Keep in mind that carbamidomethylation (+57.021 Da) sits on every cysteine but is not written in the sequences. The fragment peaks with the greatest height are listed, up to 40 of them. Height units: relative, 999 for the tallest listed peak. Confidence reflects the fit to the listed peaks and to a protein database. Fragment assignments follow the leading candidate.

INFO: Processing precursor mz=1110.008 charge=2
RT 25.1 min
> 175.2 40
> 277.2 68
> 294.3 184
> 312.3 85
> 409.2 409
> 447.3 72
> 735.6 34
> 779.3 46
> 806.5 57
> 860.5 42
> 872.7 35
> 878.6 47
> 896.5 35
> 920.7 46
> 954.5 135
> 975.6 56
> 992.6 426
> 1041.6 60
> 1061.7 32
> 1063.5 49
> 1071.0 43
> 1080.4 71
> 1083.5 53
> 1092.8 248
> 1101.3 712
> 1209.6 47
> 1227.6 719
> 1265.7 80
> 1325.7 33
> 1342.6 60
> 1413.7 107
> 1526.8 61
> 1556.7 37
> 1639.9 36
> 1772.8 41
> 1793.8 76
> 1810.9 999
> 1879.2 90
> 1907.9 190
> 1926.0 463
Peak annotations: y1 175.2 | b2-NH3 277.2 | b2 294.3 | b3 409.2 | y4 447.3 | b7 806.5 | b8-NH3 860.5 | y9 954.5 | b9-NH3 975.6 | b9 992.6 | y20(2+) 1041.6 | b10-H2O 1061.7 | y10 1083.5 | precursor-H2O(2+) 1101.3 | y12-H2O 1209.6 | y12 1227.6 | b12 1265.7 | y13-NH3 1325.7 | y13 1342.6 | y14 1413.7 | y15 1526.8 | b15 1556.7 | y16 1639.9 | b17 1772.8 | y18-NH3 1793.8 | y18 1810.9 | y19-H2O 1907.9 | y19 1926.0
Likeliest peptide: HRN[Deamidated]GNIIADSGEGYASESNAR, probability 0.98
PTMs: deamidation on N3; Calculated monoisotopic mass: 2217.9999 Da; Intensity explained: 86%; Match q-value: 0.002; Precursor neutral mass: 2218.001 Da; Residues the ladder does not order: G4-N5, S10-G11, G13-A15, S16-E17, S18-A20

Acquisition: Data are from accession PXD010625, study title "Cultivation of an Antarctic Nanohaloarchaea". Sample conditions: run type: fraction series; organism: Candidatus Nanohaloarchaeum antarcticus with Halorubrum lacusprofundi (enrichment co-culture); material: cells (whole cell protein extract); extract: SDS-PAGE gel slice, in-gel trypsin digest; fraction: gel slice 95-175 kDa. The digesting enzyme was trypsin. Measured on Orbitrap Fusion Lumos. MS2 resolution: low (0.5 m/z tolerance).